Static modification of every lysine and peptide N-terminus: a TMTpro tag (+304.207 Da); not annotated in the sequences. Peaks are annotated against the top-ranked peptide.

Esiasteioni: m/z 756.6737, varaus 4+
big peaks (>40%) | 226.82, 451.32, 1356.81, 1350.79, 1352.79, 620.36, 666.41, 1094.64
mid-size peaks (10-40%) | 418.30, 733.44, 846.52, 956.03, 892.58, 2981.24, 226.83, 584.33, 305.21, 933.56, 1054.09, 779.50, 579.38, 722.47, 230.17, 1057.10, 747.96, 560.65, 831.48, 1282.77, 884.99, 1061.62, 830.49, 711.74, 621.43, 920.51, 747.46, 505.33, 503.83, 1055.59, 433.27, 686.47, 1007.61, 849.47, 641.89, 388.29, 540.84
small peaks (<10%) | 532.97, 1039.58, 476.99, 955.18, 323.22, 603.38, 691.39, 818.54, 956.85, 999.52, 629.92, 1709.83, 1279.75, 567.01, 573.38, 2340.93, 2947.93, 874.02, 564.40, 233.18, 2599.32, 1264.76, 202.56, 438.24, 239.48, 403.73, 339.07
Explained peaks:
* 451.32 = y1
* 956.03 = b13^2+
* 584.33 = y8-NH3^2+
* 305.21 = tag ion
* 722.47 = y4
* 1282.77 = b6
* 884.99 = b11^2+
* 621.43 = y3
* 920.51 = b12^2+
* 503.83 = b4^2+
* 849.47 = b10^2+
* 641.89 = b6^2+
* 564.40 = y2
* 1264.76 = b6-H2O
What it could be:
#1 TAPKFEDQATAAAMLM[Oxidation]TGIK (prob. 0.65)
#2 TAPKFEDQATAAAM[Oxidation]LMTGIK (prob. 0.30)
The peaks do not settle the modification site.
Protein: ATP synthase subunit beta (atpD, Q6MGM7)
Probable second peptide in the scan: LSDLLSQK [z=2] - b2 505.33, y2 579.38, b3 620.36, y3 666.41, b4 733.44, y4 779.50, b5 846.52, y5 892.58, b6 933.56, y6 1007.61, b7 1061.62, y7 1094.64

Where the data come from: Sample from Bdellovibrio bacteriovorus HD100. Proteolysis was carried out with trypsin. Mass spectrometer: Orbitrap Fusion Lumos.